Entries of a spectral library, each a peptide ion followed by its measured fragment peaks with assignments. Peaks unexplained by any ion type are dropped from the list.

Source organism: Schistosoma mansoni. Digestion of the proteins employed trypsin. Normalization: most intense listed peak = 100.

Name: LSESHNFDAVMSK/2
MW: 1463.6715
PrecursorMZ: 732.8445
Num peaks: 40
102.055 18 Imm-E
104.053 30 Imm-M
110.071 61 Imm-H
120.081 14 Imm-F
129.102 97 y1-H2O
130.086 60 y1-NH3
147.113 68 y1
171.112 7 internal-AV
173.128 18 a2
183.113 17 b2-H2O
201.123 29 b2
216.134 26 y2-H2O
217.082 9 internal-SE
225.098 18 internal-SH
234.144 100 y2
252.110 12 internal-HN
312.155 8 b3-H2O
365.185 60 y3
448.180 13 internal-NFDA
464.252 11 y4
514.204 11 internal-HNFD
526.263 20 a5
535.290 14 y5
554.257 10 b5
650.310 17 y6
668.298 20 b6
797.381 17 y7
815.370 13 b7
911.430 20 y8
930.393 40 b8
973.436 9 a9
983.416 8 b9-H2O
984.409 15 b9-NH3
1001.434 68 b9
1048.494 27 y9
1072.498 10 a10
1082.497 11 b10-H2O
1100.501 35 b10
1135.520 21 y10
1351.597 17 y12
Reliability: 0.99

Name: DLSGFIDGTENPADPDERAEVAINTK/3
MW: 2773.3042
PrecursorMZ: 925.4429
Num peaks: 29
201.123 41 a2
229.118 21 b2
248.161 10 y2
284.124 11 internal-PAD
292.129 11 internal-SGF
298.139 3 b3-H2O
316.151 6 b3
345.177 4 y3-NH3
355.161 14 b4-H2O
362.203 19 y3
373.172 8 b4
376.187 3 internal-FID
433.208 3 internal-GFID
475.288 8 y4
492.245 15 a5
502.230 9 b5-H2O
520.240 24 b5
546.326 9 y5
633.326 3 b6
645.392 3 y6
813.413 4 y15++
1001.579 3 y9
1130.616 27 y10
1325.673 9 y12-NH3
1342.694 100 y12
1457.721 9 y13
1625.813 21 y15
2026.977 7 y19
2141.996 6 y20
Reliability: 0.99

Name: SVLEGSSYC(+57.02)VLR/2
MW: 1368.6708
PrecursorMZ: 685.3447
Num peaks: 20
102.055 3 Imm-E
133.043 1 Imm-C(cam)
136.076 14 Imm-Y
159.113 36 a2
175.119 12 y1
187.108 25 b2
215.139 11 internal-LE-CO
243.134 11 internal-LE
288.203 3 y2
300.156 3 internal-LEG
300.192 5 b3
387.273 2 y3
547.303 7 y4
710.366 6 y5
797.398 14 y6
884.433 17 y7
941.451 100 y8
1052.482 11 y9-H2O
1070.495 48 y9
1183.583 29 y10
Reliability: 0.99

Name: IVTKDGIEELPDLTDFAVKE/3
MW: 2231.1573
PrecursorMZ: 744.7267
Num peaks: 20
185.165 34 a2
213.160 15 b2
276.155 35 y2
326.171 18 internal-LPD
375.225 8 y3
427.220 10 internal-PDLT
435.188 11 internal-TDFA
446.262 8 y4
542.246 24 internal-PDLTD
689.316 8 internal-PDLTDF
708.358 12 y6
727.433 8 b7
809.404 18 y7
856.479 16 b8
922.490 25 y8
967.510 20 b9-H2O
985.521 65 b9
1037.517 33 y9
1098.605 11 b10
1134.569 100 y10
Reliability: 0.99

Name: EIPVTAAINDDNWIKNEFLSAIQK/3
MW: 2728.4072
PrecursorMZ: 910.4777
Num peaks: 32
201.123 8 internal-VT
215.139 100 a2
225.123 5 b2-H2O
242.150 11 internal-IQ
243.134 19 b2
257.160 26 y2-H2O
258.145 37 y2-NH3
275.171 29 y2
280.166 40 internal-PVT-H2O
298.176 63 internal-PVT
322.176 12 b3-H2O
340.187 5 b3
343.200 4 internal-VTAA
357.213 5 internal-TAAI
369.212 25 internal-PVTA
388.253 21 y3
440.250 37 internal-PVTAA
459.294 19 y4
519.257 5 internal-KNEF
546.325 43 y5
553.336 7 internal-PVTAAI
659.408 11 y6
806.475 25 y7
935.517 21 y8
967.975 4 y16++
1049.563 69 y9
1146.081 5 y20++
1177.658 92 y10
1290.742 40 y11
1590.871 6 y13
1916.935 6 y16-H2O
1934.947 22 y16
Reliability: 0.99

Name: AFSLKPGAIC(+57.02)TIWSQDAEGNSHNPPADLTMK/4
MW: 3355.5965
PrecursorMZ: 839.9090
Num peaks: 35
242.186 2 internal-LK
244.093 2 internal-QD
274.120 4 internal-IC(+57.02)
278.153 7 y2
288.134 6 b3-H2O
306.145 9 b3
331.125 2 internal-SQD
339.202 9 internal-PGAI
379.201 11 y3
381.177 3 internal-PPAD
401.218 8 b4-H2O
419.230 2 b4
492.285 13 y4
494.261 2 internal-PPADL
499.232 2 internal-PGAIC(+57.02)
607.311 5 y5
691.330 2 y13++
772.437 15 b8
775.403 10 y7
854.444 7 y8-H2O
872.454 100 y8
885.518 18 b9
956.426 2 y18++
986.493 22 y9
1045.552 3 b10
1123.556 4 y10
1128.588 23 b11-H2O
1146.591 9 b11
1210.590 2 y11
1241.668 2 b12-H2O
1259.683 13 b12
1381.643 9 y13
1581.731 5 y15
1911.844 13 y18
2097.921 12 y19
Reliability: 0.99